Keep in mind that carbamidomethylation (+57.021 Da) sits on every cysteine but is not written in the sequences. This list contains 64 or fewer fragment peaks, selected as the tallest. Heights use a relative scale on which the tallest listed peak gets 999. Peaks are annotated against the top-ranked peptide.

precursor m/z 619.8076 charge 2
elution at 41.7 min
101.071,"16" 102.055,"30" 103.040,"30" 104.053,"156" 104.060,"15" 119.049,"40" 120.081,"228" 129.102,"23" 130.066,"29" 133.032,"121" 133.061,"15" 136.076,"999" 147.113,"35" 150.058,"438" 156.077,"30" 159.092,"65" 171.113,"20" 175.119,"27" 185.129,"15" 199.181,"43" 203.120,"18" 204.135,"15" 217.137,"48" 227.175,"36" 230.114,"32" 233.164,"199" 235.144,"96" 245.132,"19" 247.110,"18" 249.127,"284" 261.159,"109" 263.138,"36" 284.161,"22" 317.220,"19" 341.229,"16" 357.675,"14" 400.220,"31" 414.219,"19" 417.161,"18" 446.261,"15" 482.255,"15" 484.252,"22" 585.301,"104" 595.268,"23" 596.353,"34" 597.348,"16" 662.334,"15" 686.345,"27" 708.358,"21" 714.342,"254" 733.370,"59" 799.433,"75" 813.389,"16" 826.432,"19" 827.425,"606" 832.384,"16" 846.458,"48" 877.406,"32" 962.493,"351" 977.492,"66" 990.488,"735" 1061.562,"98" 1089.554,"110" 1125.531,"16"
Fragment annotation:
y1+ +M: 150.058
y2+ +V: 249.127
b2+ +AL: 185.129
b3+ +R: 341.229
b5+ +ED: 585.301
b6+ +E: 714.342
b6++: 357.675
b7+ +L: 827.425
b7++: 414.219
b8+ +Y: 990.488
b9+ +V: 1089.554
a6+: 686.345
a7+: 799.433
a8+: 962.493
a9+: 1061.562
int YV-CO: 235.144
int YV: 263.138
imm E: 102.055
imm M: 104.053
imm Y: 136.076
Best hit: ALREDELYVM
Certainty: confident, 99%
Molecular formula: C54H87N13O18S | Precursor neutral mass: 1237.601 Da | Peptide ends: one end was not made by the enzyme

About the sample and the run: Proteolysis was carried out with trypsin. Fragmentation by HCD; spectra measured on Q Exactive HF.